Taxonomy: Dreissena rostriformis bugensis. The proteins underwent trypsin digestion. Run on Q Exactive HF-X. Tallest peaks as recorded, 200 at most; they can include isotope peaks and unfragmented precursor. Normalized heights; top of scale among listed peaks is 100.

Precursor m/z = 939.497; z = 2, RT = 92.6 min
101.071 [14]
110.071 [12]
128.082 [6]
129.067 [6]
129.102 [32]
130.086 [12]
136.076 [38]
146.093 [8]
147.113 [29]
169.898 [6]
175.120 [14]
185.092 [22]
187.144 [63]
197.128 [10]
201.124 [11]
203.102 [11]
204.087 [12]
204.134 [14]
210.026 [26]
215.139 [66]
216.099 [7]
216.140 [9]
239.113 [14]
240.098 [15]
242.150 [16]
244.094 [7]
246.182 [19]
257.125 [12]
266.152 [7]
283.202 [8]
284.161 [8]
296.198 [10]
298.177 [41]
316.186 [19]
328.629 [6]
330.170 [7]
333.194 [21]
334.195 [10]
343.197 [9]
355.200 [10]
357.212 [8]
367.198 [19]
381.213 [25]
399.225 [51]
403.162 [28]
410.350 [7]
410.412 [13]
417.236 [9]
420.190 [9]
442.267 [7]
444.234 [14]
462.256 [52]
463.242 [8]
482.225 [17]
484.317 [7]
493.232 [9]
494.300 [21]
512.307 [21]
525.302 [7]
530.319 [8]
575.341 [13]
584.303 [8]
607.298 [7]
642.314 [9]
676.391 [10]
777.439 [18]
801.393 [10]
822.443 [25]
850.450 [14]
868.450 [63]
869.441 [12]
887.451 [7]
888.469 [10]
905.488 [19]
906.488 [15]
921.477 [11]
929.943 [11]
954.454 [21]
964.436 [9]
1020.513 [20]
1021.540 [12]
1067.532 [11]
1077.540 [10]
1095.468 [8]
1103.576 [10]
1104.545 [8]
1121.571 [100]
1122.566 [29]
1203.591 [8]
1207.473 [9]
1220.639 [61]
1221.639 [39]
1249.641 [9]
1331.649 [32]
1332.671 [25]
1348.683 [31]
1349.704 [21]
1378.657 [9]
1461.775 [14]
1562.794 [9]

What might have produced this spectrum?
TLTTLQVTDQTTISEVK
Match confidence: very likely, 90%

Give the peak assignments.
147.113	y1
246.182	y2
462.256	y4
575.341	y5
676.391	y6
777.439	y7
905.488	y8
1020.513	y9
1121.571	y10
1220.639	y11
1348.683	y12
1461.775	y13
215.139	b2
316.186	b3
417.236	b4
530.319	b5
129.102	y1-H2O
130.086	y1-NH3
357.212	y3-H2O
888.469	y8-NH3
1104.545	y10-NH3
197.128	b2-H2O
298.177	b3-H2O
399.225	b4-H2O
512.307	b5-H2O
187.144	a2
185.092	internal TT-H2O
201.124	internal VT
203.102	internal TT
216.099	internal DQ-CO
242.150	internal LQ
244.094	internal DQ
343.197	internal TLQ
442.267	internal TLQV
101.071	immonium Q
216.140	b2 iso1
906.488	y8 iso1
1122.566	y10 iso1
1221.639	y11 iso1

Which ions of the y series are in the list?
y1, y2, y4, y5, y6, y7, y8, y9, y10, y11, y12 and y13.

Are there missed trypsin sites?
No missed sites.

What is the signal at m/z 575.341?
The ion y5 gives the peak at m/z 575.341; it corresponds to the last 5 residues (ISEVK), charge 1+.